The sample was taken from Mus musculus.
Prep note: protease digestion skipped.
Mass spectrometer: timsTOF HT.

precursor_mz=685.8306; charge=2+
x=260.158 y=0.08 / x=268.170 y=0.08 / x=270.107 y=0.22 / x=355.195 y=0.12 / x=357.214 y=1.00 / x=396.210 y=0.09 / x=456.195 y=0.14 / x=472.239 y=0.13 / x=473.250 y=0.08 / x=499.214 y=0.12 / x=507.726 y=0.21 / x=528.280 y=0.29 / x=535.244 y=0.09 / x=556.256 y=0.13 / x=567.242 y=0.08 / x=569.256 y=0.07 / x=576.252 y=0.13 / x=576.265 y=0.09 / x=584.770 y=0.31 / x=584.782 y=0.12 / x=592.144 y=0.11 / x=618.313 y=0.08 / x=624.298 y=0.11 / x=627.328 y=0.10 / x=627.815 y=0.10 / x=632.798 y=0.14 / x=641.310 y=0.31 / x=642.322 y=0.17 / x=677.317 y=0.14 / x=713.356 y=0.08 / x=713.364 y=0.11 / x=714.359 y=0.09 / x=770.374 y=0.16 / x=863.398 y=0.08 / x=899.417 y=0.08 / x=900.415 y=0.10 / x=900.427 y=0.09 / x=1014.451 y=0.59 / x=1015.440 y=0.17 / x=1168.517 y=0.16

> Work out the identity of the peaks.
260.158	y(3)
270.107	internal-DPG
357.214	y(4)
472.239	y(5)
499.214	b(10)-NH3++
507.726	b(10)++
528.280	b(5)
556.256	b(11)++
576.252	b(12)-NH3++
584.770	b(12)++
624.298	b(6)-H2O
632.798	b(13)-NH3++
641.310	b(13)++
642.322	b(6)
677.317	precursor-NH3++
713.356	b(7)
770.374	b(8)
899.417	b(9)
1014.451	b(10)
1168.517	b(12)

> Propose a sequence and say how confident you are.
AAQKENAGEDPGLA
Reliability: 99%
Also possible: none

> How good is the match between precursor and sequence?
The error is -0.5 ppm relative to the theoretical m/z of 685.8310.

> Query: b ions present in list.
b5, b6, b7, b8, b9, b10, b11, b12 and b13.

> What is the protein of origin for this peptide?
Dermcidin (DCD, P81605, Homo sapiens), residues 39 to 52.